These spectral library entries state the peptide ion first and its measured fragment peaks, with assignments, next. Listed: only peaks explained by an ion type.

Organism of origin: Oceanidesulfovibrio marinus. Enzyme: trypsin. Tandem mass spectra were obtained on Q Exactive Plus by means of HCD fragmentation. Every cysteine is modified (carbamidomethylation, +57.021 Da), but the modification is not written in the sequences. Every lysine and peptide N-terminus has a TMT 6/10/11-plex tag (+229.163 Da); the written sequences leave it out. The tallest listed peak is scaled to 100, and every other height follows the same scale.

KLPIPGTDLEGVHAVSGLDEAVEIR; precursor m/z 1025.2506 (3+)
110.071	40 (immonium H);
175.119	40 (y_1);
181.108	6 (int. HA-CO);
209.103	25 (int. HA);
230.170	22 (tag ion);
288.202	63 (y_2);
294.155	6 (int. GVH);
308.171	11 (int. VHA);
350.760	6 (b_2++);
365.193	6 (int. GVHA);
371.156	6 (int. PGTD);
417.244	15 (y_3);
455.828	44 (b_4++);
516.314	7 (y_4);
583.390	7 (b_7++);
587.349	19 (y_5);
587.427	30 (b_1);
640.902	47 (b_8++);
689.360	7 (y_13-H2O++);
697.444	18 (b_9++);
698.365	88 (y_13++);
700.512	41 (b_2);
716.393	46 (y_6);
747.903	9 (y_14++);
761.965	37 (b_10++);
776.408	26 (y_15++);
790.476	91 (b_11++);
831.422	13 (y_7);
840.010	100 (b_12++);
840.930	9 (y_16++);
882.655	9 (a_4);
897.472	22 (y_17++);
908.540	95 (b_13++);
910.648	60 (b_4);
944.058	78 (b_14++);
993.593	50 (b_15++);
1001.526	37 (y_9);
1019.248	30 (precursor-H2O+++);
1028.101	9 (b_16-H2O++);
1037.108	15 (b_16++);
1082.547	36 (y_21++);
1088.557	83 (y_10);
1179.678	12 (b_19++);
1180.178	20 (b_19++ iso1);
1187.625	89 (y_11);
1258.663	77 (y_12);
1279.713	6 (b_21++);
1280.805	23 (b_8);
1395.722	53 (y_13);
1522.927	16 (b_10);
1551.819	11 (y_15);
1579.944	8 (b_11);
1651.012	5 (a_12);
1679.015	33 (b_12)
Assignment confidence: near certain, 99%

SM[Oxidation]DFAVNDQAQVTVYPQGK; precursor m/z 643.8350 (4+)
101.071	6 (immonium Q);
104.053	34 (immonium M);
120.081	24 (immonium F);
136.076	46 (immonium Y);
230.170	35 (tag ion);
321.194	12 (y_4-NH3++);
329.707	83 (y_4++);
358.134	7 (int. NDQ);
376.275	100 (y_1);
411.240	14 (y_5++);
433.297	50 (y_2);
561.356	20 (y_3);
579.263	23 (b_3);
658.406	96 (y_4);
726.330	17 (b_4);
733.373	9 (b_5-CH4SO);
797.369	43 (b_5);
821.473	14 (y_5);
896.436	21 (b_6);
1021.583	6 (y_7)
Assignment confidence: near certain, 99%